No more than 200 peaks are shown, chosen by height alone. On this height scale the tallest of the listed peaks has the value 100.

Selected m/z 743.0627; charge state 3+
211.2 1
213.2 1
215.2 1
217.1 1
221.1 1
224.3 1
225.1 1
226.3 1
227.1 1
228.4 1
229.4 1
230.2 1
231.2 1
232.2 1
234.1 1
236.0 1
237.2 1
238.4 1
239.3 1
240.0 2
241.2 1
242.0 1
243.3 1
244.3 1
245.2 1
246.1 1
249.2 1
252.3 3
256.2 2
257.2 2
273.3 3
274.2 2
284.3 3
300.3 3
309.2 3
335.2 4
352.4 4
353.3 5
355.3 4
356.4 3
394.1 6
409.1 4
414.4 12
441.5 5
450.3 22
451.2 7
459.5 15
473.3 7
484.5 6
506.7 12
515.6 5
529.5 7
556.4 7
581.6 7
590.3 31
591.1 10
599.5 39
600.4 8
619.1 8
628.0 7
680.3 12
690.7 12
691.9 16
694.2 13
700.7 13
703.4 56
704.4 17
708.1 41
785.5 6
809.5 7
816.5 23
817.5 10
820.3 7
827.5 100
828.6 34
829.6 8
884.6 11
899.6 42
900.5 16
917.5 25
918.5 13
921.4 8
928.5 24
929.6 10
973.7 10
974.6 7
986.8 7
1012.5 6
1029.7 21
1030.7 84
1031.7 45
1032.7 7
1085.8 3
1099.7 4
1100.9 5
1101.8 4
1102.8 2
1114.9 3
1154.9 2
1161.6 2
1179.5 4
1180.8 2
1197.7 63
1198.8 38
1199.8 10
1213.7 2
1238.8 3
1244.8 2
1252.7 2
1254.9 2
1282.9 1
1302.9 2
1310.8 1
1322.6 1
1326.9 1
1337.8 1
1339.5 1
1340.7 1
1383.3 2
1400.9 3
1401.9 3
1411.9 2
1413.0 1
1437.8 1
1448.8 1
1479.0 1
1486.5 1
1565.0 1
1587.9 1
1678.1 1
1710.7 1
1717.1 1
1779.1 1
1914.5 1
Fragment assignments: 257.2 -> y2-H2O, 273.3 -> a2, 284.3 -> b2-NH3, 352.4 -> b6²⁺, 414.4 -> y7²⁺, 450.3 -> b8-H2O²⁺, 459.5 -> b8²⁺, 473.3 -> y4, 590.3 -> b5, 591.1 -> b5+i, 599.5 -> y11²⁺, 691.9 -> b13-H2O²⁺, 700.7 -> b13²⁺, 703.4 -> b6, 704.4 -> b6+i, 809.5 -> y7-H2O, 816.5 -> b7, 817.5 -> b7+i, 827.5 -> y7, 828.6 -> y7+i, 899.6 -> b8-H2O, 917.5 -> b8, 918.5 -> b8+i, 928.5 -> y8, 929.6 -> y8+i, 1029.7 -> y9, 1030.7 -> b9, 1031.7 -> b9+i, 1197.7 -> y11, 1400.9 -> b13
Peptide matches:
1. (cam)-RSSSDLITLPATTPPC(cam)PTKK, 40%
2. RSSSD(cam)LITLPATTPPC(cam)PTKK, 25%
3. anything else, 35%
Localization is not certain.

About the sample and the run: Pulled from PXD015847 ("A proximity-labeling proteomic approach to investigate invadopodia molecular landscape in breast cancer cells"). Species of origin: Homo sapiens. The sample: strain: MDA-MB-231; material: cells; extract: avidin pulldown of biotinylated proteins. The enzyme used for digestion was trypsin. Recorded on LTQ Orbitrap Velos. Fragment masses are of low resolution, good to about 0.5 m/z.